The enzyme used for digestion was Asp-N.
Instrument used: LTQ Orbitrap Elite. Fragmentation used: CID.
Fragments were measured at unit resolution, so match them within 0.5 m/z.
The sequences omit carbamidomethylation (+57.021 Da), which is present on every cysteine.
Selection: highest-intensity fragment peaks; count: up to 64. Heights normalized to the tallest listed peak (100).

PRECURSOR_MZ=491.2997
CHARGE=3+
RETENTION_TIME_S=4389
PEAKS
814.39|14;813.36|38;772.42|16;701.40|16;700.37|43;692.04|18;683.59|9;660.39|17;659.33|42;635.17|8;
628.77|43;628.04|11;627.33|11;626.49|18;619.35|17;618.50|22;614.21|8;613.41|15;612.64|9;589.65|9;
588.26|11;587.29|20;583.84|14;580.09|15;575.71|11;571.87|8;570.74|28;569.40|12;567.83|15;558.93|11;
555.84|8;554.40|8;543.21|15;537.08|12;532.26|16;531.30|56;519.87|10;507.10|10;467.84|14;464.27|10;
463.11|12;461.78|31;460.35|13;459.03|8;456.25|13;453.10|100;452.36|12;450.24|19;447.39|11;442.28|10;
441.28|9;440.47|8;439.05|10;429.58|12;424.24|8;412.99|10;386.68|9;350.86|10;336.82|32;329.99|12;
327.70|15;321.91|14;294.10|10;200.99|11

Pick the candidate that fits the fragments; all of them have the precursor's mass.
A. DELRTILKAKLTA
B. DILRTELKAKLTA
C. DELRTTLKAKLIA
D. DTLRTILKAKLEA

D (DTLRTILKAKLEA). The counts of b and y ions that match are 3 for A, 1 for B, 5 for C and 17 for D.

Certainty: 0.99
Assigned peaks: 200.99 y2-18; 294.10 b5^2+; 350.86 b6^2+; 386.68 y7^2+; 453.10 y12^3+; 460.35 y4; 461.78 b12^3+; 531.30 y5; 532.26 y5 isotope; 570.74 b10^2+; 587.29 b5; 628.77 y11^2+; 659.33 y6; 660.39 y6 isotope; 692.04 b12^2+; 700.37 b6; 701.40 b6 isotope; 772.42 y7; 813.36 b7; 814.39 b7 isotope